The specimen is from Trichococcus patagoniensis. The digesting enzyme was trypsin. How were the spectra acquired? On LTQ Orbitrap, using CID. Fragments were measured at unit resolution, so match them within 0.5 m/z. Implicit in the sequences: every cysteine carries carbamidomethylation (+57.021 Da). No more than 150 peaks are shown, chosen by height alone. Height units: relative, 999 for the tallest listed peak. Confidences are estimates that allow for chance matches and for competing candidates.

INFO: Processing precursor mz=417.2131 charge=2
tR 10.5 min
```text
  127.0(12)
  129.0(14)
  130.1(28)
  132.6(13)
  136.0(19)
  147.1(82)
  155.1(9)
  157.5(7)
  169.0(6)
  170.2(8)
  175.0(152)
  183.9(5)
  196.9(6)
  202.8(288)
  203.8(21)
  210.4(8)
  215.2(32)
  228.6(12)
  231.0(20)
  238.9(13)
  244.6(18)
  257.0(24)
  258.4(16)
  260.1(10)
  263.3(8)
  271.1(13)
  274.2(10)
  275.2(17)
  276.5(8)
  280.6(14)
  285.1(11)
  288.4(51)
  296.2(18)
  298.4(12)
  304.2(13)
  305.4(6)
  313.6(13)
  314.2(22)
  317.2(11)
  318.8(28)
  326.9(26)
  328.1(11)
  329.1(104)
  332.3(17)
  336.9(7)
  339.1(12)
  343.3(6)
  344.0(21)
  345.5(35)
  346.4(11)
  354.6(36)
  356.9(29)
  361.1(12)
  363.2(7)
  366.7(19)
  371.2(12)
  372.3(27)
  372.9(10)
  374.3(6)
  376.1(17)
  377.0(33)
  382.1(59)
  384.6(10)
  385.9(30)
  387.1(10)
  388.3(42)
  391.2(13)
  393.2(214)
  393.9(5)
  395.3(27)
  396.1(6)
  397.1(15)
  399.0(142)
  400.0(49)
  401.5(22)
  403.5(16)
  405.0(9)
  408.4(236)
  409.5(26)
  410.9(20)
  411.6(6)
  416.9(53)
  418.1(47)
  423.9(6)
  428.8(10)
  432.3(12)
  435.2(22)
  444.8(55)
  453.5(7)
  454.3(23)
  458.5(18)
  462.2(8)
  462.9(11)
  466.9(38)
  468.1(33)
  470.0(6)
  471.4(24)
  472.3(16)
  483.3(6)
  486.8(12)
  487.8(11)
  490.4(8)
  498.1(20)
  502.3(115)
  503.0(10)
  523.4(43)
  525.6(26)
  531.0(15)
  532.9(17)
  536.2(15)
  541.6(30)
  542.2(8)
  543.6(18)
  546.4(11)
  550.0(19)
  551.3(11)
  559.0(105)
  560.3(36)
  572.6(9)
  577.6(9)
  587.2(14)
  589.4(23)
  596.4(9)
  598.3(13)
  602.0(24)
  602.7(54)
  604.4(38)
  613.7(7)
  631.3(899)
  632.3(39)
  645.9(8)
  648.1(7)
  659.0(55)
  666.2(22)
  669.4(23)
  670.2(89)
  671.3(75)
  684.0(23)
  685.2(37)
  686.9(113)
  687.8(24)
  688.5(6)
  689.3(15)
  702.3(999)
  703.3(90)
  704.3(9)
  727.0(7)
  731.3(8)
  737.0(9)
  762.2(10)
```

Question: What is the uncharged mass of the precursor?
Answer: The neutral mass is 832.412 Da, from (m/z − 1.00728) × 2.

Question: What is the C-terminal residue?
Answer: Lysine, written K.

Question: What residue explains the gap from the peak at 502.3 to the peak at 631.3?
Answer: For a gap of 129.0, the match is glutamate (E), with residue mass 129.0.

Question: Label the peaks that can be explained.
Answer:
147.1 → y1
388.3 → y3
502.3 → y4
631.3 → y5
702.3 → y6
202.8 → b2
559.0 → b5
314.2 → b3-18
670.2 → b6-17
175.0 → a2
408.4 → prec-18^2
632.3 → y5 isotope
703.3 → y6 isotope

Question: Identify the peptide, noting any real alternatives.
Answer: MAENLQK
Assignment confidence: confident, 99%

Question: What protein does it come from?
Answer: Protein translocase subunit SecY (secY, A0A2T5IP83), residues 336 to 342.

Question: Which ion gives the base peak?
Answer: At m/z 702.3 the ion is y6, which denotes the last 6 residues (AENLQK), charge 1+.

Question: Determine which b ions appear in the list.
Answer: b2 and b5.

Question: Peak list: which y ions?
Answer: y1, y3, y4, y5 and y6.